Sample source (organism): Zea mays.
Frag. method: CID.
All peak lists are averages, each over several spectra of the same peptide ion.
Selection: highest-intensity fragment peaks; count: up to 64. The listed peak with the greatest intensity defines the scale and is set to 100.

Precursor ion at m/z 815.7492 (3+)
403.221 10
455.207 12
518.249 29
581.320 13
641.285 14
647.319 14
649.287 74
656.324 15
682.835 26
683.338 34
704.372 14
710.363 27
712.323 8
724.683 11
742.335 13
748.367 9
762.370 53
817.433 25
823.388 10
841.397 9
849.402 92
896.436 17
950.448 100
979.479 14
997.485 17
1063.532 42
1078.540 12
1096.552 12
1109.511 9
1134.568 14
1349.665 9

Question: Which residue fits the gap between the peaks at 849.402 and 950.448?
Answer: For a gap of 101.046, the match is threonine (T), with residue mass 101.048.

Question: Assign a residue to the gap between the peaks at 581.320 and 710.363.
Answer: Gap of 129.043 observed, consistent with residue mass 129.043 for glutamate (E).

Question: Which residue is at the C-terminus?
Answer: Arginine, R.

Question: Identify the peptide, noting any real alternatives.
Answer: LAAPVEEWTVGGTALTSLMDVER
Est. probability: 99%

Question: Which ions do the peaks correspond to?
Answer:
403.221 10 y3
455.207 12 internal PVEE
518.249 29 y4
581.320 13 b6
641.285 14 internal PVEEW
647.319 14 none
649.287 74 y5
656.324 15 none
682.835 26 none
683.338 34 none
704.372 14 none
710.363 27 b7
712.323 8 none
724.683 11 none
742.335 13 internal PVEEWT
748.367 9 none
762.370 53 y6
817.433 25 none
823.388 10 none
841.397 9 none
849.402 92 y7
896.436 17 b8
950.448 100 y8
979.479 14 b9-H2O
997.485 17 b9
1063.532 42 y9
1078.540 12 b10-H2O
1096.552 12 b10
1109.511 9 none
1134.568 14 y10
1349.665 9 y13

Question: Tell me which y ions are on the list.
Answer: y3, y4, y5, y6, y7, y8, y9, y10 and y13.

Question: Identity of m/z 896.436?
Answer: The signal at m/z 896.436 corresponds to b8, namely the first 8 residues (LAAPVEEW), charge 1+.